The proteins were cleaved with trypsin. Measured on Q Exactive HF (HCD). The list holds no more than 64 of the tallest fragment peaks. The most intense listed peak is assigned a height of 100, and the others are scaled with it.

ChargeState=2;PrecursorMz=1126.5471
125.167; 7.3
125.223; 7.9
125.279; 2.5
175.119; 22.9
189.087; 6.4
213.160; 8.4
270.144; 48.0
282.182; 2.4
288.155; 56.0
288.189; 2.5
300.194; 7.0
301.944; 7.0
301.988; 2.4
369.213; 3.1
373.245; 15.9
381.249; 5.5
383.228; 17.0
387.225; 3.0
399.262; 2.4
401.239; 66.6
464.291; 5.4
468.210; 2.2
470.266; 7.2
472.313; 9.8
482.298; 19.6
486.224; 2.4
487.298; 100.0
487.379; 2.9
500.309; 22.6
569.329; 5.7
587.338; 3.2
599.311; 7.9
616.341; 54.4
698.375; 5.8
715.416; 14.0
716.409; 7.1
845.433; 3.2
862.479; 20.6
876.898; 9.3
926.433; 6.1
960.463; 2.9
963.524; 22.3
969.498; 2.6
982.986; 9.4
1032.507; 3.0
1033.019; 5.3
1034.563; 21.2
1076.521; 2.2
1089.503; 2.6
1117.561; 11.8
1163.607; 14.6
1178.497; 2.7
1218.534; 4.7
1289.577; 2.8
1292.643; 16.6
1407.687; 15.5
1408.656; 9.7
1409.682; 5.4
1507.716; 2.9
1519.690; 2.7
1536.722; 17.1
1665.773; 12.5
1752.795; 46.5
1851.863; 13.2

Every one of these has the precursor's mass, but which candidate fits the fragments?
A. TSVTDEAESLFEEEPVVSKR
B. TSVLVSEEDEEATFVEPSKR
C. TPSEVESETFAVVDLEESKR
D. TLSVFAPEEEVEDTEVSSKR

The peptide is TSVLVSEEDEEATFVEPSKR (B). Matched b and y ions per candidate: 5 for A, 28 for B, 1 for C and 8 for D.

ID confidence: almost certain
Annotation:
* 175.119 = y1
* 189.087 = b2
* 213.160 = internal VL
* 270.144 = b3-18
* 282.182 = internal SVL-18
* 288.155 = b3
* 300.194 = internal SVL
* 373.245 = a4
* 383.228 = b4-18
* 399.262 = internal SVLV
* 401.239 = b4
* 470.266 = y4-17
* 472.313 = a5
* 482.298 = b5-18
* 487.298 = y4
* 500.309 = b5
* 569.329 = b6-18
* 587.338 = b6
* 599.311 = y5-17
* 616.341 = y5
* 698.375 = b7-18
* 715.416 = y6
* 845.433 = b8
* 862.479 = y7
* 876.898 = y15^2
* 926.433 = y16^2
* 960.463 = b9
* 963.524 = y8
* 982.986 = y17^2
* 1032.507 = y18^2
* 1034.563 = y9
* 1089.503 = b10
* 1163.607 = y10
* 1218.534 = b11
* 1289.577 = b12
* 1292.643 = y11
* 1407.687 = y12
* 1519.690 = b14-18
* 1536.722 = y13
* 1665.773 = y14
* 1752.795 = y15
* 1851.863 = y16